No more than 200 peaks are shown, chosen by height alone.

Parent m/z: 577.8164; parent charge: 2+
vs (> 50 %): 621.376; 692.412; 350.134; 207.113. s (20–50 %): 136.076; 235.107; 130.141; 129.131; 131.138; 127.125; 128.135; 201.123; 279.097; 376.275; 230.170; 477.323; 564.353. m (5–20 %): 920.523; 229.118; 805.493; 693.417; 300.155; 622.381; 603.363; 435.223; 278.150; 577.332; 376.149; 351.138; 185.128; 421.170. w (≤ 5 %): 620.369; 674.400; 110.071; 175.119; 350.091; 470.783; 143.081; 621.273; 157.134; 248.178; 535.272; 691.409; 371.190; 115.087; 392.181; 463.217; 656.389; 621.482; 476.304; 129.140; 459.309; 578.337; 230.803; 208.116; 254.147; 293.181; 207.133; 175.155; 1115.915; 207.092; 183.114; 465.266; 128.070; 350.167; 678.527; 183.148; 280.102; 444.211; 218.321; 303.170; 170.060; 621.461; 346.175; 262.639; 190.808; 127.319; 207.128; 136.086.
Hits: {"AYDIAGSTK[+229.1629]": 0.99}
Elemental formula: C48[13C]4H84N11[15N]O17; Calculated mass: 1153.6182 Da; Matched intensity: 89%; Bond coverage: 7 of 8; Species: Gallus gallus
Matched peaks: 127.125 reporter, 128.135 reporter, 129.131 reporter, 129.140 reporter, 130.141 reporter, 131.138 reporter, 136.076 imm. Y, 157.134 int(IA-CO), 185.128 int(IA), 201.123 int(DI-CO), 207.113 a2, 208.116 a2 isotope, 229.118 int(DI), 230.170 intact tag, 235.107 b2, 279.097 int(YD), 280.102 int(YD) isotope, 300.155 int(DIA), 350.134 b3, 351.138 b3 isotope, 376.275 y1, 392.181 int(YDI), 435.223 a4, 459.309 y2-H2O, 463.217 b4, 477.323 y2, 564.353 y3, 603.363 y4-H2O, 621.376 y4, 622.381 y4 isotope, 674.400 y5-H2O, 692.412 y5, 693.417 y5 isotope, 805.493 y6, 920.523 y7

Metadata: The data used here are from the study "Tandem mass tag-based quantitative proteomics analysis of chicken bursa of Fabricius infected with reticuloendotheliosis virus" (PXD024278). Source species: Gallus gallus. Experimental condition: strain: specific-pathogen-free chicken; material: bursa of Fabricius; fraction: 5. The proteins were cleaved with trypsin. Instrument: Q Exactive Plus, HCD.